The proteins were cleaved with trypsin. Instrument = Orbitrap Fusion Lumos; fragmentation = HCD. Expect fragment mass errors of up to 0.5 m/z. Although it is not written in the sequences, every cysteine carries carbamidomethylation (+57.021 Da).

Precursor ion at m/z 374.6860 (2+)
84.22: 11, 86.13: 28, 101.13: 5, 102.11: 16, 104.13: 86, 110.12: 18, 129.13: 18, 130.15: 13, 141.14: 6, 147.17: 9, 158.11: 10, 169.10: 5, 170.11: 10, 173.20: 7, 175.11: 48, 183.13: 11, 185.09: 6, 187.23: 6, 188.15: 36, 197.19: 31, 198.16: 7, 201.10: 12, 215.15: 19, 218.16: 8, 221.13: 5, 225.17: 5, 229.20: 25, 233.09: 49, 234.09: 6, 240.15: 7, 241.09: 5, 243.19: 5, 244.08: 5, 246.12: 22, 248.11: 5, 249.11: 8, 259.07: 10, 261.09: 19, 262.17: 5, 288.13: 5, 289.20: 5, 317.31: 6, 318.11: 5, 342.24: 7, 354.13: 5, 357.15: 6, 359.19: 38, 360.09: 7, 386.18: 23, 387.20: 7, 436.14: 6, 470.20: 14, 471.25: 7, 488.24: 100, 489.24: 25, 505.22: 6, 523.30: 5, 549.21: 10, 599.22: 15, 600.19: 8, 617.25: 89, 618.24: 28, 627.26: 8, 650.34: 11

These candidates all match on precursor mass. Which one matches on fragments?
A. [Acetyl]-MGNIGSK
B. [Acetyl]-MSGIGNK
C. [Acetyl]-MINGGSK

Which one? B, [Acetyl]-MSGIGNK. Count of matched b and y ions: 3 for A, 5 for B and 3 for C.

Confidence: 99%
Identified fragments: 147.17 y1 +K, 488.24 y5, 129.13 y1-H2O, 470.20 b5-H2O, 233.09 a2, 261.09 b2 or y2, 86.13 imm L/I, 104.13 imm M, 489.24 y5 13C